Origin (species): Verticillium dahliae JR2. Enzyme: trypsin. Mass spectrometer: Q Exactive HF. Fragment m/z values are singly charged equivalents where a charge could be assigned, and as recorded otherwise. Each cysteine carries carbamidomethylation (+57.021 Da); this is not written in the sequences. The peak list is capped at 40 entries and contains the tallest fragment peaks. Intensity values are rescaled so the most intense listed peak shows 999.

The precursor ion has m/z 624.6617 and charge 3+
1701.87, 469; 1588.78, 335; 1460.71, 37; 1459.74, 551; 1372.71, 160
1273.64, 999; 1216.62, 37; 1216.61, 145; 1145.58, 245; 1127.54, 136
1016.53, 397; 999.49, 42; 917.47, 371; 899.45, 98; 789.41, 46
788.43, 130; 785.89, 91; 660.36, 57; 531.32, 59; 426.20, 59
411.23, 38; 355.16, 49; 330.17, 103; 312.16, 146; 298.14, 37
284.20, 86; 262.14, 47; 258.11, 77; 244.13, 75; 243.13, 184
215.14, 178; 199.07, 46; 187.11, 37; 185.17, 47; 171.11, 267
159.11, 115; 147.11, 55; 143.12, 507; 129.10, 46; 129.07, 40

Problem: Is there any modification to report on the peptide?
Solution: No.

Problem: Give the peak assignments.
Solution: y1 +K (147.11), y2 +D (262.14), y4 +RL (531.32), y5 +E (660.36), y6 +Q (788.43), y7 +E (917.47), y8 +V (1016.53), y9 +E (1145.58), y10 +A (1216.62), y11 +G (1273.64), y12 +V (1372.71), y13 +S (1459.74), y14 +E (1588.78), y15 +L (1701.87), b2 +AV (171.11), b3 +L (284.20), y1-H2O (129.10), y2-H2O (244.13), y7-H2O (899.45), y14-H2O^2 (785.89), a2 (143.12), int. GA (129.07), int. SV-CO (159.11), int. SV (187.11), int. LE-CO (215.14), int. LE (243.13), int. EQ (258.11), int. LES-H2O (312.16), int. LES (330.17)

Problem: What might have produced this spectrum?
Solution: AVLESVGAEVEQERLDK [confident]

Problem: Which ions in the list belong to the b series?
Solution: b2 and b3.

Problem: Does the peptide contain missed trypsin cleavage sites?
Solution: Yes; the enzyme missed 1, after R14.

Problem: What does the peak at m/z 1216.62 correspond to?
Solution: Assignment for m/z 1216.62: y10, i.e. the last 10 residues (AEVEQERLDK), charge 1+.